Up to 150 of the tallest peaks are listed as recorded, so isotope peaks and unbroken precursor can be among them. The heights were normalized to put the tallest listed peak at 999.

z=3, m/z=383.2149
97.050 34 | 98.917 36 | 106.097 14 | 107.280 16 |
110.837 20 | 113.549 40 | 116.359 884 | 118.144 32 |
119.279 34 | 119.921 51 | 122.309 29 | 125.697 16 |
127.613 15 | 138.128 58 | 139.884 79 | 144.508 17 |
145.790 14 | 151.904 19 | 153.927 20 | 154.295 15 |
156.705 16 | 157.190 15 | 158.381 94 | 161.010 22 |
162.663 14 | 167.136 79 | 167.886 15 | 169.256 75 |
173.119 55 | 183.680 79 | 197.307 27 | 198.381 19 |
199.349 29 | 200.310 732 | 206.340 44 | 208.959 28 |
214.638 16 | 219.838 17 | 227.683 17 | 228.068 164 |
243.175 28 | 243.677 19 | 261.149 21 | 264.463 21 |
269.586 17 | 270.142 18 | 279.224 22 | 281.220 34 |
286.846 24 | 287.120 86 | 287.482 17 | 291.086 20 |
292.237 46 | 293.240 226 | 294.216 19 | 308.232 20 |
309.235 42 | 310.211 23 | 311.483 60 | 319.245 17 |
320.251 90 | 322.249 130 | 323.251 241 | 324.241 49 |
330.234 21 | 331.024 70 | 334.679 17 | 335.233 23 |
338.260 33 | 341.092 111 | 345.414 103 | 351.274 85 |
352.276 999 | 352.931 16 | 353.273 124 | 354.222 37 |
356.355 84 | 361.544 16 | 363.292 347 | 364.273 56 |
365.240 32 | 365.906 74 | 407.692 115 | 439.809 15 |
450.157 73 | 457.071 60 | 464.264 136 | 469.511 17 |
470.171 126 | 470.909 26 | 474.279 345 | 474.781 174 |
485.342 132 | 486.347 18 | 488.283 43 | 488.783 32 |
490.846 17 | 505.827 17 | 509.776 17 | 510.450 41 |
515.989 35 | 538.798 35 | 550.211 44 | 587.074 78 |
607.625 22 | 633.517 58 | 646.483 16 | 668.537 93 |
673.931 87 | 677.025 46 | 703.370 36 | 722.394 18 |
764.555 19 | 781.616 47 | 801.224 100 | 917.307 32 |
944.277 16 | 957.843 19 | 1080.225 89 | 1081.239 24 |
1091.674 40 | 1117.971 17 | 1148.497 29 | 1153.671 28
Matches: no confident match

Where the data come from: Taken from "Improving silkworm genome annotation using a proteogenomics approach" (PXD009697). The sample was taken from Bombyx mori. Protease used: trypsin. Recorded on LTQ Orbitrap.